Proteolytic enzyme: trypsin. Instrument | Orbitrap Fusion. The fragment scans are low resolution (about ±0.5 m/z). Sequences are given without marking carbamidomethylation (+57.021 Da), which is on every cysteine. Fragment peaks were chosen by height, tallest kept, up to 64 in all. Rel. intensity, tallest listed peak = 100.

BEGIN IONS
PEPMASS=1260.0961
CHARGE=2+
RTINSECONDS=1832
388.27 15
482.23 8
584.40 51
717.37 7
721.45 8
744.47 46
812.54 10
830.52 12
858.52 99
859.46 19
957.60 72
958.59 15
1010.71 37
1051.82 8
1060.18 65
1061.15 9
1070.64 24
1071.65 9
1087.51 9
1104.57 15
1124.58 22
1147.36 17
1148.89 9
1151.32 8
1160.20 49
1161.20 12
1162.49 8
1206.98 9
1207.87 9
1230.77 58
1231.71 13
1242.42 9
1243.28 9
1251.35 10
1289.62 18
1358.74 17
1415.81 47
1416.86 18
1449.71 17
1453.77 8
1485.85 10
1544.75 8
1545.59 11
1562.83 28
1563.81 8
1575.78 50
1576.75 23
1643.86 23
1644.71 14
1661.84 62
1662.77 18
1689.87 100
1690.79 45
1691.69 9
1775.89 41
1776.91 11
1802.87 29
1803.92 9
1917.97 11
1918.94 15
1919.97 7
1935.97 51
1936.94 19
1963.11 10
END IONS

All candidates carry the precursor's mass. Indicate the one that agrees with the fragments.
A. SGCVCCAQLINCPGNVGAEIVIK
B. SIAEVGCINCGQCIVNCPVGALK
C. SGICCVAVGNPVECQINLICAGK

Answer: B

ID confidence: 0.99
Assignments: y4 (388.27); b5-H2O (482.23); y6 (584.40); b7 (717.37); y7 (744.47); b8-H2O (812.54); b8 (830.52); y8 (858.52); y8 isotope (859.46); y9 (957.60); y9 isotope (958.59); y18++ (1010.71); y19++ (1060.18); y10 (1070.64); y10 isotope (1071.65); b10-NH3 (1087.51); b10 (1104.57); y20++ (1124.58); y21-H2O++ (1151.32); y21++ (1160.20); y11 (1230.77); y11 isotope (1231.71); prec-H2O++ (1251.35); b12 (1289.62); y12 (1358.74); y13 (1415.81); y13 isotope (1416.86); b13 (1449.71); b14-H2O (1544.75); b14 (1562.83); b14 isotope (1563.81); y14 (1575.78); y14 isotope (1576.75); b15-H2O (1643.86); b15-H2O isotope (1644.71); b15 (1661.84); b15 isotope (1662.77); y15 (1689.87); y15 isotope (1690.79); b16 (1775.89); b16 isotope (1776.91); y16 (1802.87); y16 isotope (1803.92); b17-H2O (1917.97); b17-NH3 (1918.94); b17-NH3 isotope (1919.97); b17 (1935.97); b17 isotope (1936.94); y17 (1963.11)